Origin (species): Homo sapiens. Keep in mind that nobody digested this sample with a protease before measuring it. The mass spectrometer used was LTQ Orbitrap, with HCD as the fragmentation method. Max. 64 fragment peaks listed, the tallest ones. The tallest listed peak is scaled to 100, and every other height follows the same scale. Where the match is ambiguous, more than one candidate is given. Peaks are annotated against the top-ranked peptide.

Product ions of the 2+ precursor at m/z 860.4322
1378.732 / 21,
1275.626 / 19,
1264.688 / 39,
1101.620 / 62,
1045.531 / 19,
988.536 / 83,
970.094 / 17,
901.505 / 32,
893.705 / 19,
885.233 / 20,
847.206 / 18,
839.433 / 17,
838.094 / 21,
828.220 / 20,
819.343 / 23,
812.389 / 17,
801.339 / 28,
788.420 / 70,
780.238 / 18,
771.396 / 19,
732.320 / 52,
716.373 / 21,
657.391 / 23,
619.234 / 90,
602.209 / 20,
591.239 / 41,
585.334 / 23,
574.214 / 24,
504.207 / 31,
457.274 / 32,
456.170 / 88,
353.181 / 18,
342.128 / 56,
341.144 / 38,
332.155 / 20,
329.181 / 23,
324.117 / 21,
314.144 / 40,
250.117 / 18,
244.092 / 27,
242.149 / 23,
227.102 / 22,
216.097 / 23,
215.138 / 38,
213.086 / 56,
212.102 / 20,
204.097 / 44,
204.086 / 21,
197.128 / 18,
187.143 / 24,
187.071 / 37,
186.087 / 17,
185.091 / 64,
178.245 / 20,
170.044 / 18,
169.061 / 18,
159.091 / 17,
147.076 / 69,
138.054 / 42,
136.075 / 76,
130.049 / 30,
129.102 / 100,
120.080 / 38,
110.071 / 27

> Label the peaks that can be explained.
147.076: y1 +Q
204.097: y2 +G
332.155: y3 +Q
788.420: y7
901.505: y8 +I
988.536: y9 +S
1101.620: y10 +L
1264.688: y11 +Y
1378.732: y12 +N
213.086: b2 +DP
342.128: b3 +E
456.170: b4 +N
619.234: b5 +Y
732.320: b6 +L
819.343: b7 +S
1275.626: b11
130.049: y1-17
186.087: y2-18
187.071: y2-17
314.144: y3-18
771.396: y7-17
324.117: b3-18
602.209: b5-17
801.339: b7-18
185.091: a2
591.239: a5
216.097: int. TN
227.102: int. PE
242.149: int. IQ
244.092: int. EN
329.181: int. TNI
341.144: int. PEN
457.274: int. IKTN
504.207: int. PENY
136.075: Y immonium

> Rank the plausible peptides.
DPENYLSIKTNIQGQ, 99%

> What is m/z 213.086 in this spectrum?
m/z 213.086 is assigned as b2, that is, the first 2 residues (DP), charge 1+.

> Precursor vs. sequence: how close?
Referenced to the computed m/z of 860.4310, the error is +1.3 ppm.

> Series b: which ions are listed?
b2, b3, b4, b5, b6, b7 and b11.